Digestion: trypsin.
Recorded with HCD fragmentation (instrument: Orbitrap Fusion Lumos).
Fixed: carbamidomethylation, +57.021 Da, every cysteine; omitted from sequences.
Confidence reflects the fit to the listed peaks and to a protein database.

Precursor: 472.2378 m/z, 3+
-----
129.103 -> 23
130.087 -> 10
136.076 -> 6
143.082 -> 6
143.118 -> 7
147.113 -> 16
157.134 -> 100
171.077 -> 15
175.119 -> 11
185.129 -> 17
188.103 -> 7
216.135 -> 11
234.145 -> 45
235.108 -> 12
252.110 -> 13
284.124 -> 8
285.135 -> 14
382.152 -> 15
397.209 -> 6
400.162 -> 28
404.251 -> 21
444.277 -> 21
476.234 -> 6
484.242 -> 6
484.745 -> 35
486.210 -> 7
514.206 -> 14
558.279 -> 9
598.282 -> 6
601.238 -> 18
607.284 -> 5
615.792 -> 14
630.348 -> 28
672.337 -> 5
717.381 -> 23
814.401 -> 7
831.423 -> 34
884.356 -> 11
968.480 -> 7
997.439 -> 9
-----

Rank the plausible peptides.
ALDFHNSPEGISK
Reliability: confident, 99%
Close rivals: n/a

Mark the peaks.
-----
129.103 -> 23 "y1-H2O"
130.087 -> 10 "y1-NH3"
136.076 -> 6 "unassigned"
143.082 -> 6 "unassigned"
143.118 -> 7 "unassigned"
147.113 -> 16 "y1"
157.134 -> 100 "a2"
171.077 -> 15 "unassigned"
175.119 -> 11 "unassigned"
185.129 -> 17 "b2"
188.103 -> 7 "unassigned"
216.135 -> 11 "y2-H2O"
234.145 -> 45 "y2"
235.108 -> 12 "unassigned"
252.110 -> 13 "HN internal"
284.124 -> 8 "PEG internal"
285.135 -> 14 "FH internal"
382.152 -> 15 "unassigned"
397.209 -> 6 "PEGI internal"
400.162 -> 28 "DFH internal"
404.251 -> 21 "y4"
444.277 -> 21 "unassigned"
476.234 -> 6 "y9-NH3^2"
484.242 -> 6 "PEGIS internal"
484.745 -> 35 "y9^2"
486.210 -> 7 "FHNS internal"
514.206 -> 14 "DFHN internal"
558.279 -> 9 "y10^2"
598.282 -> 6 "unassigned"
601.238 -> 18 "unassigned"
607.284 -> 5 "y11-NH3^2"
615.792 -> 14 "y11^2"
630.348 -> 28 "y6"
672.337 -> 5 "y12^2"
717.381 -> 23 "y7"
814.401 -> 7 "y8-NH3"
831.423 -> 34 "y8"
884.356 -> 11 "unassigned"
968.480 -> 7 "y9"
997.439 -> 9 "unassigned"
-----